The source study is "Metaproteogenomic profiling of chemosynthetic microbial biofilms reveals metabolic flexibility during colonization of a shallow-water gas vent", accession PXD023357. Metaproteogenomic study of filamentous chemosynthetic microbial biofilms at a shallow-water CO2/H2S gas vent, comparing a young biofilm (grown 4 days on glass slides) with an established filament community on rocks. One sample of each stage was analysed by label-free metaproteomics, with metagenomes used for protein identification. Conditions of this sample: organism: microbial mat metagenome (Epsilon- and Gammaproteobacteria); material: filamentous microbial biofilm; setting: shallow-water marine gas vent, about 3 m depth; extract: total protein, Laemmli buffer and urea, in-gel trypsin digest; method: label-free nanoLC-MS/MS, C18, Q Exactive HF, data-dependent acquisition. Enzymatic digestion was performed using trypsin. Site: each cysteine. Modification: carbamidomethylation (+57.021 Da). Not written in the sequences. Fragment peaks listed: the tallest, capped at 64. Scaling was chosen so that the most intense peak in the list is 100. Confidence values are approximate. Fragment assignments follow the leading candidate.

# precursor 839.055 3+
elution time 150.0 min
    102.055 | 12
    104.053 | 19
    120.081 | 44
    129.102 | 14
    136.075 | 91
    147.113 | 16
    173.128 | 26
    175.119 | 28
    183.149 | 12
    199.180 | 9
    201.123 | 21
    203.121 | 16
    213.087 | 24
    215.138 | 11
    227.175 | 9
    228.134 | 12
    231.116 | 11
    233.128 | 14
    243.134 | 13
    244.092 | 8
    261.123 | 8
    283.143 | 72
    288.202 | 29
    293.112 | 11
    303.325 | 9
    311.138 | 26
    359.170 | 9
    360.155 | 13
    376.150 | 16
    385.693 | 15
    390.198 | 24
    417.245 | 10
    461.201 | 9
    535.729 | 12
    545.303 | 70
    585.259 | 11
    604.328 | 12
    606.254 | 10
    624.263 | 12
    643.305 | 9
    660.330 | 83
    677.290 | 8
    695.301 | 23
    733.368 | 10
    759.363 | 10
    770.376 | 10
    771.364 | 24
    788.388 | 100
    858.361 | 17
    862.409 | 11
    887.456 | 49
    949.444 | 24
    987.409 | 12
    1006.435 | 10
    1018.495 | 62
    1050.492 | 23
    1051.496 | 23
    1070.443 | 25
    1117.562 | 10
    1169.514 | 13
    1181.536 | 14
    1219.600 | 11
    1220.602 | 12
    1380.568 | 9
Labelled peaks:
y1: 175.119
y2: 288.202
y3: 417.245
y5: 545.303
y6: 660.330
y7: 788.388
y8: 887.456
y9: 1018.495
y10: 1117.562
b2: 311.138
y6-NH3: 643.305
y7-H2O: 770.376
y7-NH3: 771.364
y7-H2O++: 385.693
b11-H2O: 1380.568
a2: 283.143
int(TV-CO): 173.128
int(TV): 201.123
int(VM-CO): 203.121
int(PD): 213.087
int(EL-CO): 215.138
int(VQ): 228.134
int(VM): 231.116
int(EL): 243.134
int(QN(+0.98)): 244.092
int(YE): 293.112
int(FPD): 360.155
int(PDFT): 461.201
int(PDFTY): 624.263
int(PDFTYA): 695.301
immonium E: 102.055
immonium M: 104.053
immonium F: 120.081
immonium Y: 136.075
Ranked matches: {"YFPDFTYAYETVMVQN(+0.98)GAELR": "probable"}
Modifications: deamidation on N16
Theoretical neutral mass: 2514.1413 Da
Share of listed intensity explained: 71%
Backbone bonds with an ion: 10 of 20
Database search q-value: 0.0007
Neutral mass: 2514.143 Da
Order not fixed by the main ion series: Y1-F2, P3-T11, G17-A18